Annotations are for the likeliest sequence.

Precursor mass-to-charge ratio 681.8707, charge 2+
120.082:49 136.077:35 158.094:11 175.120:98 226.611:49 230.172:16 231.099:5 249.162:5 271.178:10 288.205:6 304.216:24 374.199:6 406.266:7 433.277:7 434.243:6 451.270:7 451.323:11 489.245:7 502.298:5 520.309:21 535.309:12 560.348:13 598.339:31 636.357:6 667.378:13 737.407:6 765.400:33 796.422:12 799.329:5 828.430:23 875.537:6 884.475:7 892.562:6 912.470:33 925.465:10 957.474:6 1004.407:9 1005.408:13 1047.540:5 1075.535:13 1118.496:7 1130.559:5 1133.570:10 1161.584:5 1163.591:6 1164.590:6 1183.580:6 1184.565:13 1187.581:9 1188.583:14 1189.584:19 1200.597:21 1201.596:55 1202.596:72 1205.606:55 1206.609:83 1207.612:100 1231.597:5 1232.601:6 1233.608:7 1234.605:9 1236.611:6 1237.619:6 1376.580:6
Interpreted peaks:
y1: 175.120
y2: 288.205
y3: 451.270
y4: 598.339
y6: 828.430
y7: 957.474
b1: 406.266
b2: 535.309
b3: 636.357
b4: 765.400
b5: 912.470
b6: 1075.535
y1-17: 158.094
y2-17: 271.178
y3-17: 434.243
a4: 737.407
a5: 884.475
a6: 1047.540
immonium F: 120.082
immonium Y: 136.077
Assignment: [+304.2071]-TETEFYLR
Conf.: almost certain, 99%
Next best: nothing close
Mods: a TMTpro tag on the N-terminus | Formula: C56[13C]7H96N12[15N]2O19 | Theoretical neutral mass: 1361.7152 Da | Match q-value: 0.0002 | Protein: Beta-mannosidase (Manba, Q8K2I4) | Order not shown by the fragments: none

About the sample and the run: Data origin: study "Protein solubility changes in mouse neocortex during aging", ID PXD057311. Species sampled: Mus musculus. The study examines how protein solubility changes in mouse neocortex during aging, profiling the insoluble proteome (insolubilome) as a readout of proteostasis. Neocortex tissue fractions from mice of different ages were labelled with 18-plex TMT, pooled and fractionated, so every run contains all conditions. The digestion used trypsin. Acquisition: HCD on Orbitrap Exploris 480.